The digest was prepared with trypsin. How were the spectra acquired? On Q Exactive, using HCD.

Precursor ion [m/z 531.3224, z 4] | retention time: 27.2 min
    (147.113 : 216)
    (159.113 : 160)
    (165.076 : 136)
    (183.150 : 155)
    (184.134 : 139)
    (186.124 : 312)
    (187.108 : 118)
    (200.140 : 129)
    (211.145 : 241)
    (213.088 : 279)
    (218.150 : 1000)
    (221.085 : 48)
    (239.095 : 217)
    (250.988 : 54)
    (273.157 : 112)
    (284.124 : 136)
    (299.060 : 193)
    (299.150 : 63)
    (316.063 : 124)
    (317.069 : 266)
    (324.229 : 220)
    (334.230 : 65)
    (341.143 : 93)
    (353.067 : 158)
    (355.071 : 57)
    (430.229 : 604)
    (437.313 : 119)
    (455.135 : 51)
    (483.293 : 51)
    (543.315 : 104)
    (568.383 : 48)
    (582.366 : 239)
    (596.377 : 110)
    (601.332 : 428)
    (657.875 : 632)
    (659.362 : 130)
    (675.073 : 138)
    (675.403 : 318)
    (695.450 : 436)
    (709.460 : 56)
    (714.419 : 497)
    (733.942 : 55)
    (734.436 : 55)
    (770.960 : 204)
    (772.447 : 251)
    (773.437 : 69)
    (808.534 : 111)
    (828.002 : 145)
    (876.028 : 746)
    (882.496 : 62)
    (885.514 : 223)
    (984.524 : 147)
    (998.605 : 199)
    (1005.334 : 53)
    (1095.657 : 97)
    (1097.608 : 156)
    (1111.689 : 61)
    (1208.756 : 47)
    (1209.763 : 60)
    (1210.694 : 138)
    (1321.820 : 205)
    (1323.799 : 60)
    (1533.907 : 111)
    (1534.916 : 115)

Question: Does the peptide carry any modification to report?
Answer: None to report.

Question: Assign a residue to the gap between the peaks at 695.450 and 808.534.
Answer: A gap of 113.084 fits leucine or isoleucine (L/I), residue mass 113.084.

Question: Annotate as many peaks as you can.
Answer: 147.11 (y_1 +K); 218.15 (y_2 +A); 430.23 (y_4 +PD); 543.32 (y_5 +L); 882.50 (y_8 +PEI); 601.33 (y_10^2 +YR); 657.88 (y_11^2 +L); 714.42 (y_12^2 +L); 770.96 (y_13^2 +L); 876.03 (y_15^2 +PL); 675.07 (y_18^3 +SGK); 187.11 (b_2 +VS); 582.37 (b_6); 695.45 (b_7 +L); 808.53 (b_8 +L); 733.94 (b_13^2); 200.14 (y_2-H2O); 159.11 (a_2); 183.15 (internal PL-CO); 186.12 (internal GK); 211.15 (internal PL); 213.09 (internal PD); 273.16 (internal SGK); 284.12 (internal PDA); 324.23 (internal PLL); 437.31 (internal PLLL); 675.40 (y_18^3 13C)

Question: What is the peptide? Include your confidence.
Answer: VSGKPLLLLYRPEILPDAK
Probability correct: 0.99

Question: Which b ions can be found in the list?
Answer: b2, b6, b7, b8 and b13.

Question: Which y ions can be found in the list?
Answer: y1, y2, y4, y5, y8, y10, y11, y12, y13, y15 and y18.